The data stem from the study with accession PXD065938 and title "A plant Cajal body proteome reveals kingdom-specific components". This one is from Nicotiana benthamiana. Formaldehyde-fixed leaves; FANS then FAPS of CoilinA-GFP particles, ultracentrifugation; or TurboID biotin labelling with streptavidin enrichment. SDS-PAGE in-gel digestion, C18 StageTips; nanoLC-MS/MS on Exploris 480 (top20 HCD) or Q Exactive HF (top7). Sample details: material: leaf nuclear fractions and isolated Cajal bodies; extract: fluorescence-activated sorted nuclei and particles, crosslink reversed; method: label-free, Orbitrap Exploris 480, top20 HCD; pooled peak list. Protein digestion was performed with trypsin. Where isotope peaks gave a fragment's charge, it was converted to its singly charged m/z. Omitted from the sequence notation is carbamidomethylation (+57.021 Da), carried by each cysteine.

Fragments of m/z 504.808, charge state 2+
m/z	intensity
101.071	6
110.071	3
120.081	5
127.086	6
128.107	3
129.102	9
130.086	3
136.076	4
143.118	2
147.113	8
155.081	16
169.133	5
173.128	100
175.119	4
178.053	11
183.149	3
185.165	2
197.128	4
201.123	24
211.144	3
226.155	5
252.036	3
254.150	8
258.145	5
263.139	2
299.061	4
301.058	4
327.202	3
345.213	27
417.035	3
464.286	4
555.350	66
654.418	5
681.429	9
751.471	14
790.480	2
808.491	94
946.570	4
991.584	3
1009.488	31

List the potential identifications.
TVGPVPLPTK (0.99)

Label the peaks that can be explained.
* 173.128 = a2
* 808.491 = y8
* 555.350 = y5
* 345.213 = y3
* 201.123 = b2
* 155.081 = GP internal
* 751.471 = y7
* 129.102 = y1-H2O
* 254.150 = VGP internal
* 147.113 = y1
* 127.086 = GP-CO internal
* 169.133 = PV-CO internal
* 654.418 = y6
* 258.145 = b3
* 197.128 = PV internal
* 130.086 = y1-NH3
* 183.149 = PL-CO internal
* 211.144 = PL internal
* 327.202 = y3-H2O
* 790.480 = y8-H2O

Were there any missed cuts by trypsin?
Missed cleavages: none.

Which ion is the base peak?
That's a2 at m/z 173.128, in other words the first 2 residues (TV), charge 1+, minus CO.